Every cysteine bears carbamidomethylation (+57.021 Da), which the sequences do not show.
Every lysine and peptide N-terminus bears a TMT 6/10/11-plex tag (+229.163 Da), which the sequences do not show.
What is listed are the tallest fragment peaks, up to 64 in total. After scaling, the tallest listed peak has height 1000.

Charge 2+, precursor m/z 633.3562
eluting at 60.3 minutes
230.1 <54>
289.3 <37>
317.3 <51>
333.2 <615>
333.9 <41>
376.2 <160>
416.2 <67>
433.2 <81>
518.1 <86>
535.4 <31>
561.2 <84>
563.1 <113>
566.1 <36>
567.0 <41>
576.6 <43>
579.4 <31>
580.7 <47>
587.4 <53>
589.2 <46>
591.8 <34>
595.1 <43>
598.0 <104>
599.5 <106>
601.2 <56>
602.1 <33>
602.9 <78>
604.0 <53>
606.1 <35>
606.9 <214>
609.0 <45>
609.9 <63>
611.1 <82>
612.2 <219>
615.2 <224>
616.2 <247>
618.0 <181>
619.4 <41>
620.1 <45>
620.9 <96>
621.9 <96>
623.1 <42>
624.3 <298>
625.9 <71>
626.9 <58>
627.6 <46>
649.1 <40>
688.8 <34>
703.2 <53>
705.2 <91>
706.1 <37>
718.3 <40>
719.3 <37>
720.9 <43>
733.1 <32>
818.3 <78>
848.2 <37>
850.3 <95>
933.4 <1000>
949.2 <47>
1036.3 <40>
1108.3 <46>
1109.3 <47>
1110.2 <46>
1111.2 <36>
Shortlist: {"SVFAALDTGR": 0.99}
Formula: C53[13C]4H93N14[15N]O17 | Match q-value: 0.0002 | Measured neutral mass: 1264.698 Da | Order not fixed by the main ion series: S1-V2, T8-R10
Annotation: 333.2 y3 | 561.2 y5 | 703.2 y7 | 850.3 y8 | 416.2 b2 | 563.1 b3 | 705.2 b5 | 818.3 b6 | 933.4 b7 | 615.2 y6-NH3 | 616.2 b4-H2O | 624.3 precursor-H2O++ | 706.1 b5 M+1

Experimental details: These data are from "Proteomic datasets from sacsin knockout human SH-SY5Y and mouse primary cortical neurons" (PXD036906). Organism: Mus musculus. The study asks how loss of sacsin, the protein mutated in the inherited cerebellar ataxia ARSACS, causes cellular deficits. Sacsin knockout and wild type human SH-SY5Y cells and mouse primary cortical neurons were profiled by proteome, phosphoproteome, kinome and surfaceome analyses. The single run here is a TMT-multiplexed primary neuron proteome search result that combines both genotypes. The peptides result from digestion with trypsin. The fragments were produced by CID. Expect fragment mass errors of up to 0.5 m/z.